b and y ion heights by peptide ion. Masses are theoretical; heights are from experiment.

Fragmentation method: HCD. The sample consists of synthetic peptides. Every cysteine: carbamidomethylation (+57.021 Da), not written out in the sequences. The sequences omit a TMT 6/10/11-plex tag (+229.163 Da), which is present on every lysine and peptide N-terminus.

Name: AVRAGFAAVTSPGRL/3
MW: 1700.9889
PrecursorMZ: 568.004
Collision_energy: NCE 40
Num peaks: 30
132.102 67 y1
221.642 67 y4^2
278.692 266 b3^2
288.203 44 y2
301.207 155 b1
314.211 22 b4^2
342.721 67 b5^2
345.224 44 y3
400.276 178 b2
442.277 444 y4
451.774 311 b7^2
487.293 999 b8^2
529.309 355 y5
536.827 577 b9^2
587.351 511 b10^2
630.357 755 y6
630.867 400 b11^2
701.402 44 y14^2
707.904 155 b13^2
729.425 266 y7
800.462 266 y8
831.504 22 b6
871.500 155 y9
902.541 44 b7
973.578 111 b8
1018.568 22 y10
1072.646 44 b9
1075.589 111 y11
1146.627 89 y12
1260.726 22 b11

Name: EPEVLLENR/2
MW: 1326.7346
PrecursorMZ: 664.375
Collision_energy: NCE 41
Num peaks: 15
175.119 629 y1
289.162 839 y2
359.213 999 b1
418.204 90 y3
456.266 90 b2
531.289 130 y4
585.308 869 b3
644.373 150 y5
684.377 859 b4
743.441 300 y6
797.461 509 b5
872.484 80 y7
910.545 100 b6
969.536 819 y8
1039.587 40 b7

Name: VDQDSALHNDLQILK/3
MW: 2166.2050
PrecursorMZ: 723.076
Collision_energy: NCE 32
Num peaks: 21
376.276 461 y1
444.266 115 b2
489.360 653 y2
548.285 384 b8^2
602.444 538 y3
605.307 192 b9^2
605.361 192 y8^2
662.820 999 b10^2
687.351 230 b4
719.362 461 b11^2
730.502 461 y4
740.938 115 y11^2
774.383 115 b5
783.391 615 b12^2
839.934 230 b13^2
843.586 230 y5
845.420 384 b6
896.476 38 b14^2
1072.656 346 y7
1095.563 77 b8
1209.715 38 y8

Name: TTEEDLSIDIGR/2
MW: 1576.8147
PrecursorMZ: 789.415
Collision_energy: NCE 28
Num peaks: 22
175.119 110 y1
232.140 40 y2
331.218 130 b1
345.224 999 y3
432.266 30 b2
460.251 30 y4
561.308 80 b3
573.336 10 y5
660.367 40 y6
690.351 60 b4
773.452 440 y7
805.378 440 b5
888.479 70 y8
918.462 70 b6
1005.494 60 b7
1017.521 70 y9
1118.578 40 b8
1146.564 30 y10
1233.605 500 b9
1247.611 80 y11
1346.689 20 b10
1403.710 30 b11